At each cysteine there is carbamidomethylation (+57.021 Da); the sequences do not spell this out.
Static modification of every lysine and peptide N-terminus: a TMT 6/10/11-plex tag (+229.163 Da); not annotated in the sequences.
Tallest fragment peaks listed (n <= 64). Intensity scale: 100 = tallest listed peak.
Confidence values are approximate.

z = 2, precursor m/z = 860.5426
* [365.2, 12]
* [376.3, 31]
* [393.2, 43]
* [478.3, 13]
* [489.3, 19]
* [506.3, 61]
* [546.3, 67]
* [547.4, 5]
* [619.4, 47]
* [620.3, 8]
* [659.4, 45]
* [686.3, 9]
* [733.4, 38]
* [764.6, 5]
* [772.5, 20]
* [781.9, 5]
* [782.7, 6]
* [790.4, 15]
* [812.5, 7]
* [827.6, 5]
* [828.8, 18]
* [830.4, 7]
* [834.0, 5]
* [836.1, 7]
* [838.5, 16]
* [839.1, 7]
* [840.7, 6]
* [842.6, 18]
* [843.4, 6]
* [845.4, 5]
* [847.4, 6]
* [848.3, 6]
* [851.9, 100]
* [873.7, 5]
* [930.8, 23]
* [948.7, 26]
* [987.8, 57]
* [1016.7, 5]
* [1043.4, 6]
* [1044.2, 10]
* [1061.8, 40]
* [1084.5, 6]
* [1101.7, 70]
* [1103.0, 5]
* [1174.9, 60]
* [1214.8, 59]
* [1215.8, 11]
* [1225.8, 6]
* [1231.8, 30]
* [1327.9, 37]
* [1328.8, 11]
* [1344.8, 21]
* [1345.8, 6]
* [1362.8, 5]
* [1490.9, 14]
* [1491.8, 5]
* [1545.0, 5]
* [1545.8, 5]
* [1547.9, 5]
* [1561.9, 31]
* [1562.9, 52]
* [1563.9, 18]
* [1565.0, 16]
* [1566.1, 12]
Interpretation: YILNGGTLLGLK (prob. 99%)
Mods: only the fixed ones | Formula: C75[13C]8H140N16[15N]2O20 | Matched intensity: 75% | Backbone bonds with an ion: 11 of 11 | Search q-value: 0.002 | Taxon: Homo sapiens | Order not shown by the fragments: none
Marked peaks:
ion	m/z
a1	365.2
y1	376.3
b1	393.2
a2	478.3
y2	489.3
b2	506.3
y3	546.3
y3 iso1	547.4
b3	619.4
b3 iso1	620.3
y4	659.4
b4	733.4
y5 or b5-H2O	772.5
b5	790.4
b6-NH3	830.4
b6	847.4
prec-H2O++	851.9
y6	873.7
y7	930.8
b7	948.7
y8	987.8
b8	1061.8
y9	1101.7
b9	1174.9
y10	1214.8
y10 iso1	1215.8
b10	1231.8
y11	1327.9
y11 iso1	1328.8
b11	1344.8
b11 iso1	1345.8

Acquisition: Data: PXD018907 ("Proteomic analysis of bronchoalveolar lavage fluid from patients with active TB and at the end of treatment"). The analysed material came from Homo sapiens. Sample details: material: bronchoalveolar lavage fluid supernatant; mixed groups: active TB pretreatment and end of treatment in one TMT set; extract: albumin and IgG depleted, C18 StageTip fractionated peptides; fraction: fraction 9. Protease for the digest: trypsin. These are CID spectra acquired on Orbitrap Fusion Lumos. Fragment m/z values are accurate only to about 0.5.